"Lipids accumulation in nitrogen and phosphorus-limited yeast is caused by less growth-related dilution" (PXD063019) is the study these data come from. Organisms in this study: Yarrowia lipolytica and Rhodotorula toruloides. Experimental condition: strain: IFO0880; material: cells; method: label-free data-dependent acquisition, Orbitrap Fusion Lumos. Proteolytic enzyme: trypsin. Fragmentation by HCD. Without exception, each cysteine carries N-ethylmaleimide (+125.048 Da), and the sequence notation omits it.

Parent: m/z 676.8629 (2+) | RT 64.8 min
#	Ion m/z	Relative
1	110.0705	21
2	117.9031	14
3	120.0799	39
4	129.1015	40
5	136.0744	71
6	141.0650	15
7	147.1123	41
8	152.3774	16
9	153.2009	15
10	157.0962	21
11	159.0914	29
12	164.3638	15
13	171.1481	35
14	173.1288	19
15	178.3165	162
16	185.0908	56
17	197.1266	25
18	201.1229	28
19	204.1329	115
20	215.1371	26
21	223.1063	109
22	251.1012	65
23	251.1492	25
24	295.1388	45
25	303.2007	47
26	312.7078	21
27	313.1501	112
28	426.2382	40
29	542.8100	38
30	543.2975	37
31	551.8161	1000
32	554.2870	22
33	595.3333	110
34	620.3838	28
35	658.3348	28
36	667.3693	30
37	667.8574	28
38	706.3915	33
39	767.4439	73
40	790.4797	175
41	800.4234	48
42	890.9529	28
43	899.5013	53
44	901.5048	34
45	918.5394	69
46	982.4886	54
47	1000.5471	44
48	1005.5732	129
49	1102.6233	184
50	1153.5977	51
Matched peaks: y1 (147.11), y2 (204.13), y3 (303.20), y6 (620.38), y8 (790.48), y9 (918.54), y10 (1005.57), y11 (1102.62), y11²⁺ (551.82), y12²⁺ (595.33), b2 (251.10), y1-H2O (129.10), y9-NH3 (901.50), y11-H2O²⁺ (542.81), y11-NH3²⁺ (543.30), a2 (223.11), prec-H2O²⁺ (667.86), internal VG (157.10), internal SP (185.09), internal PSQ-H2O (295.14), internal PSQ (313.15), Imm-F (120.08), Imm-Y (136.07)
Rank 1: YSPSQIGAFVVGK (99%)
Modifications: none
Precursor mass error: -1.7 ppm
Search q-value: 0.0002